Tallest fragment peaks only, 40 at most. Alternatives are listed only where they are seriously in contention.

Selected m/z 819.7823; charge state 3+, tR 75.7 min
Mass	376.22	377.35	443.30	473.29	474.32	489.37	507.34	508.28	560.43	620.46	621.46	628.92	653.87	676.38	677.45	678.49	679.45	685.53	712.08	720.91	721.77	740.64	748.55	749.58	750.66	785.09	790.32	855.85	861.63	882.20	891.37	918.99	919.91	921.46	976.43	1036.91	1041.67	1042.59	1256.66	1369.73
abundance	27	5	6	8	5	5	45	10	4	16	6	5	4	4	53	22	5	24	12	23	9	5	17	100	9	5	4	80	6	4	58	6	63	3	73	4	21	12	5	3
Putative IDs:
1) [+229.1629]-NVPIDDEDEIAGVIAGLMK[+229.1629] (prob. 99%)
Calculated monoisotopic mass: 2456.3238 Da
Error: +0.5 ppm
Explained intensity: 89%
Bonds covered: 11 of 18
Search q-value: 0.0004
From protein: Ferredoxin--nitrite reductase, chloroplastic (PECAL_4P19310, A0A8J2SLI2)
Peak labels:
ion	m/z
y1	376.22
y2	507.34
y3	620.46
y4	677.45
y5	748.55
y6	861.63
b2	443.30
b9	1256.66
b9^2	628.92
b10	1369.73
b10^2	685.53
b11^2	720.91
b12^2	749.58
b14^2	855.85
b15^2	891.37
b16^2	919.91
b17^2	976.43
b18^2	1041.67
y2-18	489.37
b10-18^2	676.38
b11-18^2	712.08
b15-18^2	882.20
y1 isotope	377.35
y2 isotope	508.28
y3 isotope	621.46
y4 isotope	678.49

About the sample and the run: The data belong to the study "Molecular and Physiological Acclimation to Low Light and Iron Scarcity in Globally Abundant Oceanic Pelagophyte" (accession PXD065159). Source species: Pelagomonas calceolata. The study examines how the marine pelagophyte Pelagomonas calceolata acclimates to combined iron and light limitation. Cultures grown at high or low light and iron replete, deplete, or iron-resupplied were sampled at day and night for TMT-labelled proteomics, pooled into five TMT 10-plex sets with internal reference channels and fractionated by high-pH chromatography. Cell pellets lysed, proteins reduced, alkylated, trypsin digested, C18 desalted, TMT10plex labelled with pooled reference channels, five sets fractionated by high-pH C18 and analysed on an LTQ Orbitrap Velos. Conditions of this sample: strain: CCMP1756; material: cells; medium: Aquil synthetic seawater; mixed conditions: iron replete, deplete and resupply at high and low light, day and night, plus pooled reference; fraction: 9. Digestion protease: trypsin. Tandem mass spectra were obtained on LTQ Orbitrap Velos by means of CID fragmentation. Fragment masses are of low resolution, good to about 0.5 m/z.